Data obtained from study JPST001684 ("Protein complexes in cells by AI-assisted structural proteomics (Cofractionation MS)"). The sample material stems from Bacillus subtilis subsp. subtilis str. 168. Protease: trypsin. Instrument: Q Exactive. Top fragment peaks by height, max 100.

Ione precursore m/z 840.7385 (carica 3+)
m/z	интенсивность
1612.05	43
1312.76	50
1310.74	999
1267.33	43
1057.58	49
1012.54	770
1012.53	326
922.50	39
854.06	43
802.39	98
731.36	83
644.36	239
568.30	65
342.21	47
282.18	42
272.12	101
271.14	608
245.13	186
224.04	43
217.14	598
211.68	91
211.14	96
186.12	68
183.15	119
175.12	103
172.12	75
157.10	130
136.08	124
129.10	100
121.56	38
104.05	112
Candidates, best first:
  MIYGMEANLVDDGVPIAYNAAHR [very likely, 90%]
Error: -0.0 ppm | Share of listed intensity explained: 33% | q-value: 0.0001 | Order not fixed by the main ion series: M1-I2, Y3-V14, P15-I16, N19-H22
Peak identities:
m/z 104.05: M immonium
m/z 136.08: Y immonium
m/z 175.12: y1
m/z 217.14: a2
m/z 245.13: b2
m/z 272.12: internal-DGV
m/z 282.18: internal-PIA
m/z 568.30: y5
m/z 731.36: y6
m/z 802.39: y7
m/z 1012.53: y9